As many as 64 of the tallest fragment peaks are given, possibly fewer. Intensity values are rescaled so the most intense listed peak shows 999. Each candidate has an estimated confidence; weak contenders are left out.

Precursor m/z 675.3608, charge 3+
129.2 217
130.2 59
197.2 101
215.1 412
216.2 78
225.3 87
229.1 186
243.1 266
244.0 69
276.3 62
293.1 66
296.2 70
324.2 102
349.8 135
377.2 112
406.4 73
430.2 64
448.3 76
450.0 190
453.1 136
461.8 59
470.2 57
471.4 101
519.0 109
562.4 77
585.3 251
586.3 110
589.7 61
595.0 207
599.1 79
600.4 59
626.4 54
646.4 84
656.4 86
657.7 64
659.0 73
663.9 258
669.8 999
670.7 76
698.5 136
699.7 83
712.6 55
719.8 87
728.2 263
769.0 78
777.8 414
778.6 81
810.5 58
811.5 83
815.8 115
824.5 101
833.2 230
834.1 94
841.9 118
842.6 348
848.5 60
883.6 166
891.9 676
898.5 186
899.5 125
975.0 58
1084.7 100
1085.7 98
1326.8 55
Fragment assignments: y2 (276.3) | y3 (377.2) | y4 (448.3) | y5 (585.3) | y5++ (293.1) | y7 (811.5) | y7++ (406.4) | y8 (898.5) | y8++ (450.0) | y10 (1084.7) | y13++ (728.2) | y14++ (777.8) | y14+++ (519.0) | y15++ (841.9) | y16++ (891.9) | y16+++ (595.0) | b2 (243.1) | b15++ (824.5) | y1-H2O (129.2) | y4-H2O (430.2) | b3-H2O (324.2) | a2 (215.1) | b6++ or y6++ (349.8) | y12++ or b12++ (663.9) | b6 or y6 (698.5) | prec-H2O+++ (669.8) | y5 isotope (586.3) | y8 isotope (899.5)
Peptide: ELVEVKNQGESLIHATEK
Confidence: confident, 99%
PTMs: none
Chemical formula: C87H146N24O31
Calculated monoisotopic mass: 2023.0586 Da
Intensity explained: 64%
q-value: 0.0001
Source protein: Chaperone protein DnaK (dnaK, A9W6R7)
Observed mass: 2023.061 Da
Order not shown by the fragments: E1-L2, K6-Q8, G9-E10, E17-K18

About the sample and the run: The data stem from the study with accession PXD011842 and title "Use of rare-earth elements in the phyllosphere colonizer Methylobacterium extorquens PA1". The sample originates from Methylorubrum extorquens PA1. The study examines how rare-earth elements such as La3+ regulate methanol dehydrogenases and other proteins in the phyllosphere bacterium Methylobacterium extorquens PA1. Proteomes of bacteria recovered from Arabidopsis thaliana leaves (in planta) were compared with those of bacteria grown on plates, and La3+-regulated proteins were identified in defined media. Protein digestion was performed with trypsin. Peptides were fragmented with HCD and the spectra were recorded on Orbitrap Fusion. Expect fragment mass errors of up to 0.5 m/z.